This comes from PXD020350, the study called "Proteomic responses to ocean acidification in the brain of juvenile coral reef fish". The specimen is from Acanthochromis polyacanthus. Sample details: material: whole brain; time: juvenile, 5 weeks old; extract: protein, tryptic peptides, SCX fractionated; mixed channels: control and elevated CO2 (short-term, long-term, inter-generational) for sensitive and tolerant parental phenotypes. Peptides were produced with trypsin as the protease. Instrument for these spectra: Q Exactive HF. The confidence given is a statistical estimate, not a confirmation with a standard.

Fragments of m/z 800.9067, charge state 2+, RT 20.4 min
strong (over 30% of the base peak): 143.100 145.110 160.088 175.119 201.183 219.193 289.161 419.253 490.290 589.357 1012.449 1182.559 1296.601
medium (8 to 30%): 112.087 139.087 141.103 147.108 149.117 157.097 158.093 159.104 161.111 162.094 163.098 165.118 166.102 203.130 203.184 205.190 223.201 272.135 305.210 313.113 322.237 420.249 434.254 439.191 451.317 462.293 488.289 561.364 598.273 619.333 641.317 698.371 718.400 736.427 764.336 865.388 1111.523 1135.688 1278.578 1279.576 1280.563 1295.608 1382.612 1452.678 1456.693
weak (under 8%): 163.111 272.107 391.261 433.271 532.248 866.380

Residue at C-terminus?
R, that is, arginine.

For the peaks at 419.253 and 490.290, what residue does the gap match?
They sit 71.037 apart, and that matches alanine (A) (residue mass 71.037).

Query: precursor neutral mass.
Applying (m/z − 1.00728) × 2 yields 1599.799 Da.

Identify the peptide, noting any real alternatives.
[iTRAQ8plex]-NAVFTTMNENR
Probability: 99%
Next best: nothing close

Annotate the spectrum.
imm. R-NH3 at 112.087 | y1-NH3 at 158.093 | y1 at 175.119 | y2-NH3 at 272.135 | y2 at 289.161 | intact tag at 305.210 | a1 at 391.261 | b1 at 419.253 | a2 at 462.293 | b2 at 490.290 | y4 at 532.248 | a3 at 561.364 | b3 at 589.357 | b4 at 736.427 | y6 at 764.336 | y7 at 865.388 | y8 at 1012.449 | y9 at 1111.523 | y10 at 1182.559 | b9-NH3 at 1295.608

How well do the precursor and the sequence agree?
The mass error is +0.4 ppm, as the calculated m/z is 800.9064.

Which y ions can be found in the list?
y1, y2, y4, y6, y7, y8, y9 and y10.